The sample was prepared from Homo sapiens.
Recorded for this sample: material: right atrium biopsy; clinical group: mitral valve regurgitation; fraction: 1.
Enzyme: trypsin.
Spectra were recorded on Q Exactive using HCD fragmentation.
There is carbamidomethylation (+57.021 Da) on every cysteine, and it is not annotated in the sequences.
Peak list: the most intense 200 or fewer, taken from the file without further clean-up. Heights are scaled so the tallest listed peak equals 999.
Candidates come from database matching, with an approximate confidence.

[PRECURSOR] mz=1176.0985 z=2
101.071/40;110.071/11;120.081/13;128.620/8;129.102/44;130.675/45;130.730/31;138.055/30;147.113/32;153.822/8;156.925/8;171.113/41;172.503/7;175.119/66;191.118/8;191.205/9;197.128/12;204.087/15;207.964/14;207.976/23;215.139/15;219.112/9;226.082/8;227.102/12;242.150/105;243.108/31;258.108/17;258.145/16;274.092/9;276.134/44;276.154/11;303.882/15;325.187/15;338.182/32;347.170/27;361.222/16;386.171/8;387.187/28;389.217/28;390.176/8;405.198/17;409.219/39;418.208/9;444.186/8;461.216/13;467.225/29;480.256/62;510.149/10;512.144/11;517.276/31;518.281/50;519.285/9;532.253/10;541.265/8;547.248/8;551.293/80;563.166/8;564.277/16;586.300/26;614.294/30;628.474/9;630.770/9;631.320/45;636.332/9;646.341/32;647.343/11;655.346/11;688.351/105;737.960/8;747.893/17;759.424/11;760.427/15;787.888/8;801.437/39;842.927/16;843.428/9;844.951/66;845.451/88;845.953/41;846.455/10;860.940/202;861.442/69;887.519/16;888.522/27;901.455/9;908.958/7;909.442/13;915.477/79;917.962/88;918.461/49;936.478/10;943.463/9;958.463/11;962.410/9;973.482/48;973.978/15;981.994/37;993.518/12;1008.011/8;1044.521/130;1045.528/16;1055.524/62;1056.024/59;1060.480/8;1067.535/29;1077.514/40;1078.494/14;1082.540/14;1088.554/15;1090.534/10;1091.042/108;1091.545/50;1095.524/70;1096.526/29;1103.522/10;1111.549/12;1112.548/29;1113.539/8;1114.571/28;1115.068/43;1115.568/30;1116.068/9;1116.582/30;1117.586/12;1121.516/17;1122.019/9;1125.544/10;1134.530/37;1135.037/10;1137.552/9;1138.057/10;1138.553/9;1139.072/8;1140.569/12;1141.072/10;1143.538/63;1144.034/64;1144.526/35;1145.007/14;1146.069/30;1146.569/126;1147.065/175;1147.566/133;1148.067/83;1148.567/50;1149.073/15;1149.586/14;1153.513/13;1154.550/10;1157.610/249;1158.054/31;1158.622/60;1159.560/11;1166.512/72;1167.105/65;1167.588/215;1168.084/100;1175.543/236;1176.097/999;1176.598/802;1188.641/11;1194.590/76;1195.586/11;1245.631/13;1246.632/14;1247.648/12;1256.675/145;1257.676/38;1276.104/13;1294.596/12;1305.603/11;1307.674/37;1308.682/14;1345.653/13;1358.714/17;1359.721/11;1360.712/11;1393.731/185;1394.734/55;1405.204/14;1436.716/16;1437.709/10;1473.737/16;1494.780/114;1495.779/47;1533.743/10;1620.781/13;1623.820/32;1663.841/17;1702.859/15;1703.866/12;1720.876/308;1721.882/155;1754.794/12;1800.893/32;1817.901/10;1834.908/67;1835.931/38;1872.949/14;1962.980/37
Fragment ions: imm(Q) at 101.071 | imm(H) at 110.071 | imm(F) at 120.081 | b2 at 171.113 | y1 at 175.119 | internal-AF-28 at 191.118 | internal-AF at 219.112 | internal-PQ(+0.98) at 227.102 | b3 at 242.150 | internal-QN at 243.108 | internal-FQ at 276.134 | y2 at 338.182 | internal-AFQ at 347.170 | a4 at 361.222 | b4 at 389.217 | internal-FQN at 390.176 | y3 at 409.219 | internal-AFQN at 461.216 | internal-Q(+0.98)THV at 467.225 | y4 at 480.256 | b5 at 517.276 | y5 at 551.293 | internal-PQ(+0.98)THV at 564.277 | b6-17 at 614.294 | b6 at 631.320 | y6 at 688.351 | y13(2+) at 747.893 | y7 at 801.437 | y15(2+) at 860.940 | y15(2+) isotope at 861.442 | y16-18(2+) at 908.958 | y16-17(2+) at 909.442 | y8 at 915.477 | y16(2+) at 917.962 | y16(2+) isotope at 918.461 | b17(2+) at 936.478 | b9 at 958.463 | y17-17(2+) at 973.482 | y17-17(2+) isotope at 973.978 | y17(2+) at 981.994 | y9 at 1044.521 | y9 isotope at 1045.528 | y18(2+) at 1055.524 | y18(2+) isotope at 1056.024 | b10-18 at 1077.514 | b10-17 at 1078.494 | y19-17(2+) at 1082.540 | y19(2+) at 1091.042 | y19(2+) isotope at 1091.545 | b10 at 1095.524 | b10 isotope at 1096.526 | y20(2+) at 1140.569 | y20(2+) isotope at 1141.072 | y10 at 1157.610 | y10 isotope at 1158.622 | prec-17(2+) at 1167.588 | prec-17(2+) isotope at 1168.084 | prec(2+) at 1176.097 | prec(2+) isotope at 1176.598 | b11 at 1194.590 | b11 isotope at 1195.586 | y11 at 1256.675 | y11 isotope at 1257.676 | b12 at 1307.674 | b12 isotope at 1308.682 | y12 at 1393.731 | y12 isotope at 1394.734 | b13 at 1436.716 | b13 isotope at 1437.709 | y13 at 1494.780 | y13 isotope at 1495.779 | b14-17 at 1533.743 | y14 at 1623.820 | b15 at 1663.841 | y15-18 at 1702.859 | y15-18 isotope at 1703.866 | y15 at 1720.876 | y15 isotope at 1721.882 | b16 at 1800.893 | y16-17 at 1817.901 | y16 at 1834.908 | y17 at 1962.980
Candidates, best first:
1. AVAFQNPQ(+0.98)THVIENLHAAAYR - 99%
Modified residues: deamidation on Q8
Chemical formula: C105H159N31O31
Theoretical neutral mass: 2350.1818 Da
Bonds covered: 20 of 20
Taxon: Homo sapiens
Residues the ladder does not order: none